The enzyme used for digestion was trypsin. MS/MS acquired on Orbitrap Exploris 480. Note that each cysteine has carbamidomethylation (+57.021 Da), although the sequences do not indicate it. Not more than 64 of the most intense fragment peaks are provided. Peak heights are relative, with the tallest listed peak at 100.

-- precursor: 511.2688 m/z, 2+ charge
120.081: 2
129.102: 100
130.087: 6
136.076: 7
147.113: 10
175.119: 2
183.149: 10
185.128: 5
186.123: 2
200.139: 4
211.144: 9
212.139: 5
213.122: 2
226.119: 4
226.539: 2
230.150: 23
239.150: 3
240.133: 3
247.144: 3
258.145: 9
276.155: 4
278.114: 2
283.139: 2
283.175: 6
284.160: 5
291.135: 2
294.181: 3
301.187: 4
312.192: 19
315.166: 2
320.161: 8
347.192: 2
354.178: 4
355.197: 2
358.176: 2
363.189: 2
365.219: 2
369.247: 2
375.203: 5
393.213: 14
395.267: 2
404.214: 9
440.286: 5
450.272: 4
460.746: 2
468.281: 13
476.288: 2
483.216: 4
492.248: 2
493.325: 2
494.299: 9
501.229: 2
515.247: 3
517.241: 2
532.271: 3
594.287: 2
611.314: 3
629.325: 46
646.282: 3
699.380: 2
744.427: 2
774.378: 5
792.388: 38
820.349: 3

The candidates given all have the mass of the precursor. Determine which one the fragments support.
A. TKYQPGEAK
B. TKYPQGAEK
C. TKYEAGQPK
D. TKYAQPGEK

Select B (TKYPQGAEK). Matched b and y ions stand at 9 for A, 11 for B, 7 for C and 8 for D.

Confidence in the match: 99%
Assigned peaks: 147.113 y1+; 276.155 y2+; 347.192 y3+; 404.214 y4+; 532.271 y5+; 629.325 y6+; 315.166 y6++; 792.388 y7+; 460.746 y8++; 230.150 b2+; 393.213 b3+; 129.102 y1-H2O+; 130.087 y1-NH3+; 258.145 y2-H2O+; 515.247 y5-NH3+; 611.314 y6-H2O+; 774.378 y7-H2O+; 212.139 b2-H2O+; 213.122 b2-NH3+; 375.203 b3-H2O+; 365.219 a3+; 226.119 int. PQ; 283.139 int. PQG; 354.178 int. PQGA; 483.216 int. PQGAE; 136.076 imm Y